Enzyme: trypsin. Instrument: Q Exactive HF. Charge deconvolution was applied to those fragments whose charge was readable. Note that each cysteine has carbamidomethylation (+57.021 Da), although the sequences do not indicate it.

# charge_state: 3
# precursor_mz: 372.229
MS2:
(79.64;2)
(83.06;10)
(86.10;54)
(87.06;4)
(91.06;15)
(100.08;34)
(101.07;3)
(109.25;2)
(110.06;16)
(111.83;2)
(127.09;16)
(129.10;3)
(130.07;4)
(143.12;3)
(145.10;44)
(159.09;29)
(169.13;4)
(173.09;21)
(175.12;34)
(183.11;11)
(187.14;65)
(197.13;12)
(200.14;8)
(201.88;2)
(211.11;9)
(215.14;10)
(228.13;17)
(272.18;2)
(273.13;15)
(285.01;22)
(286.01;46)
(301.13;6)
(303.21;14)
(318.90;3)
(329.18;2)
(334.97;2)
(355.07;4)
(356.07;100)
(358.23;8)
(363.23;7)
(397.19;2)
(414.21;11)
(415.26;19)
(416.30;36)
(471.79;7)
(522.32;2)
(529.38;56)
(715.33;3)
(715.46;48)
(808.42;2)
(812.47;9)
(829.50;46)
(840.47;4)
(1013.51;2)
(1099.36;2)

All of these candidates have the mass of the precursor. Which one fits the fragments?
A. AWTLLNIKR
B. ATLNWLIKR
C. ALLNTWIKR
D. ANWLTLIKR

Select B (ATLNWLIKR). Matched b and y ions stand at 5 for A, 12 for B, 5 for C and 6 for D.

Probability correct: 99%
Fragment annotation: {"86.10": "L/I immonium", "87.06": "N immonium", "145.10": "a2", "159.09": "W immonium", "173.09": "b2", "175.12": "y1", "187.14": "int. TL-CO", "197.13": "int. TL-H2O", "200.14": "y3-NH3^2", "215.14": "int. TL", "228.13": "int. LN", "273.13": "int. NW-CO", "301.13": "int. NW", "303.21": "y2", "329.18": "int. TLN", "358.23": "y5^2", "414.21": "int. LNW", "415.26": "y6^2", "416.30": "y3", "471.79": "y7^2", "522.32": "y8^2", "529.38": "y4", "715.46": "y5", "812.47": "b7", "829.50": "y6"}